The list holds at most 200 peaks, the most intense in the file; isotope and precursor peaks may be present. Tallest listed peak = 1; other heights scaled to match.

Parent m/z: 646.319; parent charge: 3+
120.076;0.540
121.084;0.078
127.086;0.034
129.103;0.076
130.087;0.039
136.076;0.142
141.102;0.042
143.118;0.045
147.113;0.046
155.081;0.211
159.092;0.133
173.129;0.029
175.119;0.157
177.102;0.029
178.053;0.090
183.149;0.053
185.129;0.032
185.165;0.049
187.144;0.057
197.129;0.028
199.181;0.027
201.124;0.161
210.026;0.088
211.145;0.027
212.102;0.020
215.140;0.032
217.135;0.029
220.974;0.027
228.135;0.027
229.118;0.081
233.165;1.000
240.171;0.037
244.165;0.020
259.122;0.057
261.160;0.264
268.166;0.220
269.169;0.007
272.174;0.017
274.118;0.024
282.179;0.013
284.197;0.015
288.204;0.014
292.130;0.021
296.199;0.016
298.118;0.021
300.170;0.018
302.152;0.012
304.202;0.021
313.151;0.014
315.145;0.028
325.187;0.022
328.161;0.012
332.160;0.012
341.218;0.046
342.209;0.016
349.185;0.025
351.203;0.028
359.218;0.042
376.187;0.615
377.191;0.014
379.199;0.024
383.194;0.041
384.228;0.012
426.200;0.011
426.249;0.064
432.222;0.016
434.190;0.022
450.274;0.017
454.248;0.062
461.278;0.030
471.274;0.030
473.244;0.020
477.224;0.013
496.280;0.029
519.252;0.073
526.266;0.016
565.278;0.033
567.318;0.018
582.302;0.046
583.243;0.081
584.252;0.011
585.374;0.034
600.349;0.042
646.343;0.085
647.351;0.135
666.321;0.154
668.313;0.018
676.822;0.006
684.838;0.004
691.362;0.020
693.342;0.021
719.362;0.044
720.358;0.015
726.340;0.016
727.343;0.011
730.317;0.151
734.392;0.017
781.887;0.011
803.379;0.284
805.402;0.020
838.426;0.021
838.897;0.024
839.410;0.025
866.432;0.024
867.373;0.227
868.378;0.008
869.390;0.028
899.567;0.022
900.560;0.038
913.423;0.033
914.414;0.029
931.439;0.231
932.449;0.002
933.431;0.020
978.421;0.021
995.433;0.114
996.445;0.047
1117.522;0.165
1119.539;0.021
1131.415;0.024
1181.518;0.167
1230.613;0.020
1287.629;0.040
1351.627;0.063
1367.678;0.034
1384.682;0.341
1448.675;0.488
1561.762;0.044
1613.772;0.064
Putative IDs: {"FIDLPGLWQHFSM(+15.99)SSR": 0.99}
Mods: oxidation on M13; Elemental formula: C89H129N23O24S; Share of listed intensity explained: 64%; Bond coverage: 11 of 15; Organism: Candidatus Methylomirabilis; Precursor neutral mass: 1935.935 Da
Peaks accounted for: 127.086: internal-PG-CO, 155.081: internal-PG, 159.092: imm(W), 175.119: y1+, 183.149: internal-LP-CO, 201.124: internal-ID-CO, 211.145: internal-LP, 229.118: internal-ID, 233.165: a2+, 261.160: b2+, 268.166: internal-LPG, 269.169: internal-LPG isotope, 272.174: internal-LW-CO, 292.130: y5++, 300.170: internal-LW, 315.145: internal-WQ, 332.160: y3-NH3+, 349.185: y3+, 376.187: b3+, 377.191: b3+ isotope, 383.194: internal-DLPG, 432.222: y4-CH4SO+, 434.190: y7++, 454.248: internal-PGLW, 519.252: y5-CH4SO+, 582.302: internal-PGLWQ, 666.321: y6-CH4SO+, 719.362: internal-PGLWQH, 730.317: y6+, 803.379: y7-CH4SO+, 838.897: y14++, 867.373: y7+, 868.378: y7+ isotope, 931.439: y8-CH4SO+, 932.449: y8-CH4SO+ isotope, 978.421: y8-NH3+, 995.433: y8+, 1117.522: y9-CH4SO+, 1181.518: y9+, 1287.629: y11-CH4SO+, 1351.627: y11+, 1384.682: y12-CH4SO+, 1448.675: y12+, 1561.762: y13+

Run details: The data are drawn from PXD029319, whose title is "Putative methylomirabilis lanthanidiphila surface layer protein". The sample analysed here came from Candidatus Methylomirabilis lanthanidiphila. The study asks what gives Methylomirabilis lanthanidiphila its polygonal cell shape and identifies its surface layer (S-layer) protein. S-layer patches were enriched from an anaerobic methane-oxidizing bioreactor enrichment culture by SDS boiling and ultracentrifugation, then digested in solution and analysed by shotgun proteomics, including a check for glycosylation. The sample: material: enriched S-layer patches from bioreactor enrichment culture; medium: nitrite mineral medium with methane; extract: S-layer enrichment (SDS boiling, ultracentrifugation). Digestion enzyme: trypsin. Instrument | Q Exactive.